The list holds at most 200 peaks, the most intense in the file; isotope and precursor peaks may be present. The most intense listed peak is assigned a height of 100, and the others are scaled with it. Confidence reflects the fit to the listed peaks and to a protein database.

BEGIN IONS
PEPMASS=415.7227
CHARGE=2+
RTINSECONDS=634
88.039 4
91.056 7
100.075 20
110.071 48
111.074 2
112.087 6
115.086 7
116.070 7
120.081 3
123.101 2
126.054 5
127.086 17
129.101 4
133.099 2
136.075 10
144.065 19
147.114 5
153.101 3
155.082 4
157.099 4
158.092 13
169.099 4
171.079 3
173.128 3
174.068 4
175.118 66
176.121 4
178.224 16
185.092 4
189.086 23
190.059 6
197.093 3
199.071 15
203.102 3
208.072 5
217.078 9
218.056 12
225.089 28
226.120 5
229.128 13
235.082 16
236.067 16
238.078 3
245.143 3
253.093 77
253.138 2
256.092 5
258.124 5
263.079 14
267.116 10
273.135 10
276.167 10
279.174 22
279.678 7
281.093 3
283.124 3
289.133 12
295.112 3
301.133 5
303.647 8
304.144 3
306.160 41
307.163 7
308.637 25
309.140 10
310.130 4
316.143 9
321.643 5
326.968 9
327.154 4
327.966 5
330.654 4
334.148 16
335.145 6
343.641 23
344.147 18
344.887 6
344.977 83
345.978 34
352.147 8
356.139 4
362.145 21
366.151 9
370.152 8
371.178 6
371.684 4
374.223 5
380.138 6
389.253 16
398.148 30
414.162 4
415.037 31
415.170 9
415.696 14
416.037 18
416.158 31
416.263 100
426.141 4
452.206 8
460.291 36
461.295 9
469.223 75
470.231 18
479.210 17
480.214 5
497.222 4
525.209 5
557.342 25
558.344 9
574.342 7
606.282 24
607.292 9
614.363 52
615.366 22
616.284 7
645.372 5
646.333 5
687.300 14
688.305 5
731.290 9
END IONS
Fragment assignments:
* 175.118 = y1 +R
* 276.167 = y2 +T
* 389.253 = y3 +L
* 460.291 = y4 +A
* 557.342 = y5 +P
* 279.174 = y5(2+)
* 614.363 = y6 +G
* 217.078 = b2 +DT
* 158.092 = y1-NH3
* 199.071 = b2-H2O
* 256.092 = b3-H2O
* 88.039 = a1
* 189.086 = a2
* 226.120 = int GPA
* 112.087 = immonium R-NH3
* 176.121 = y1+i
* 279.678 = y5(2+)+i
* 461.295 = y4+i
* 558.344 = y5+i
* 615.366 = y6+i
Match: DTGPALTR
Confidence in the match: 0.99
Modified residues: none | Chemical formula: C34H59N11O13 | Monoisotopic mass: 829.4294 Da | Error: +1.8 ppm | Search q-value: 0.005 | Precursor neutral mass: 829.431 Da | Residues the ladder does not order: D1-T2

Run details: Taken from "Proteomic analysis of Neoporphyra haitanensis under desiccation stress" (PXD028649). Sample origin: Pyropia haitanensis. Conditions of this sample: material: thalli; treatment: desiccation to 5% relative water content. The digestion used trypsin. Precursors were fragmented using HCD; instrument: Orbitrap Fusion Lumos.